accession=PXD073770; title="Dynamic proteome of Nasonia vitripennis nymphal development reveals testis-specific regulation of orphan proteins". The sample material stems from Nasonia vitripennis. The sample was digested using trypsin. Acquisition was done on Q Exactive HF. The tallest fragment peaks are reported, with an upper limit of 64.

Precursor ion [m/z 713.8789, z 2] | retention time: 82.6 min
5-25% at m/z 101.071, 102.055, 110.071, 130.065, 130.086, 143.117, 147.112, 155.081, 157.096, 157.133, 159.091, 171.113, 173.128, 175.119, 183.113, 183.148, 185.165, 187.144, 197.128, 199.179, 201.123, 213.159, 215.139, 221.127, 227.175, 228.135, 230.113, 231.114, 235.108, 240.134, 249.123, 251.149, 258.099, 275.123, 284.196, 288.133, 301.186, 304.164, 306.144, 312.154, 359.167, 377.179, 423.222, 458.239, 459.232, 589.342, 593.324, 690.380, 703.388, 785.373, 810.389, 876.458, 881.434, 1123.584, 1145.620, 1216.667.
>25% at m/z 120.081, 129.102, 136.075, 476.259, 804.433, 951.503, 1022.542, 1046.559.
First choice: VGFTAFTNLPGFR (confidence 99%)
Chemical formula: C68H99N17O17 | Calculated monoisotopic mass: 1425.7405 Da | Matched intensity: 45% | Backbone bonds with an ion: 8 of 12 | Precursor neutral mass: 1425.743 Da | Order not fixed by the main ion series: V1-G2, A5-F6, P10-F12
Interpreted peaks:
  175.119 y1
  589.342 y5
  703.388 y6
  804.433 y7
  1022.542 y9
  1123.584 y10
  157.096 b2
  304.164 b3
  951.503 b9
  459.232 y4-NH3
  458.239 b5-H2O
  129.102 a2
  155.081 internal PG
  221.127 internal FT-CO
  228.135 internal NL
  231.114 internal FT-H2O
  249.123 internal FT
  288.133 internal GFT-H2O
  306.144 internal GFT
  377.179 internal GFTA
  120.081 Imm-F